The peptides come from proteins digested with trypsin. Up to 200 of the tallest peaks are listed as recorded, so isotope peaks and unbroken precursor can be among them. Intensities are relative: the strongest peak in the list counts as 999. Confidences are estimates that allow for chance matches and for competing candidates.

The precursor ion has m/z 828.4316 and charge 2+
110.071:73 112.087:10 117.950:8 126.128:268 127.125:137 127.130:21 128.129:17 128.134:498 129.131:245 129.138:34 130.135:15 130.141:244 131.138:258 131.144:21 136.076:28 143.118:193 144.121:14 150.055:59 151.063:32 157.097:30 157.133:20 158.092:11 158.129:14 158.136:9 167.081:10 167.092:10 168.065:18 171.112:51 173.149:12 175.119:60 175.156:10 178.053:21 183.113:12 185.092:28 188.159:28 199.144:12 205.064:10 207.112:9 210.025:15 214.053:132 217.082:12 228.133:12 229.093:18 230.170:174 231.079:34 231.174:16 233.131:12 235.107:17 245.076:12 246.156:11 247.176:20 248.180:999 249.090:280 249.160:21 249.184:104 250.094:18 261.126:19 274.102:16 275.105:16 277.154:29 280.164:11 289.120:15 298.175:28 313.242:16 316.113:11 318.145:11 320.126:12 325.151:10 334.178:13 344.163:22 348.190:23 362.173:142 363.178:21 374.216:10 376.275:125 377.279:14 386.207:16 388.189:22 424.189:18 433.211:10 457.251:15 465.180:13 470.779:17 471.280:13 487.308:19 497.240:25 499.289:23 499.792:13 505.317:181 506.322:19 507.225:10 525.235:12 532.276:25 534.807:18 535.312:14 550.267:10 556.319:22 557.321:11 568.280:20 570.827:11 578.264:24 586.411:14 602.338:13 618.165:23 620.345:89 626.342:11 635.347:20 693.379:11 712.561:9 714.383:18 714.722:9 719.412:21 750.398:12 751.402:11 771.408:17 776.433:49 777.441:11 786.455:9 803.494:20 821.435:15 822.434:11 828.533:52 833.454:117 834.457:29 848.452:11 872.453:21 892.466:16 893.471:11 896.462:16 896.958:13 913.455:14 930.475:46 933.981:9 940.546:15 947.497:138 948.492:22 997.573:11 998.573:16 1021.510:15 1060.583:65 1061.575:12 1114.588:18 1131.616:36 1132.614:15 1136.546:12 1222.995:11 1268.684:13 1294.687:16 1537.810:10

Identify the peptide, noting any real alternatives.
TM[Oxidation]LYAINGGVDEK[TMT6plex], 0.99

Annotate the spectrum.
reporter ion (126.128), reporter ion (127.125), reporter ion (127.130), reporter ion (128.129), reporter ion (128.134), reporter ion (129.131), reporter ion (129.138), reporter ion (130.135), reporter ion (130.141), reporter ion (131.138), reporter ion (131.144), immonium Y (136.076), b2-CH4SO (185.092), int(NGG) (229.093), whole tag (230.170), b2-H2O (231.079), whole tag isotope (231.174), b2 (249.090), b2 isotope (250.094), b3-CH4SO (298.175), a3 (334.178), b3-H2O (344.163), int(LYA) (348.190), b3 (362.173), b3 isotope (363.178), y1 (376.275), y1 isotope (377.279), int(M[Oxidation]LY) (424.189), y2-H2O (487.308), a4 (497.240), y2 (505.317), y2 isotope (506.322), b4-H2O (507.225), b4 (525.235), b5-CH4SO (532.276), b5-H2O (578.264), y3-H2O (602.338), y3 (620.345), y4 (719.412), y5 (776.433), y5 isotope (777.441), y6 (833.454), y6 isotope (834.457), y7-NH3 (930.475), y7 (947.497), y7 isotope (948.492), y8 (1060.583), y9-NH3 (1114.588), y9 (1131.616), y9 isotope (1132.614), y10 (1294.687)

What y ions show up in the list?
y1, y2, y3, y4, y5, y6, y7, y8, y9 and y10.

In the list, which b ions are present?
b2, b3 and b4.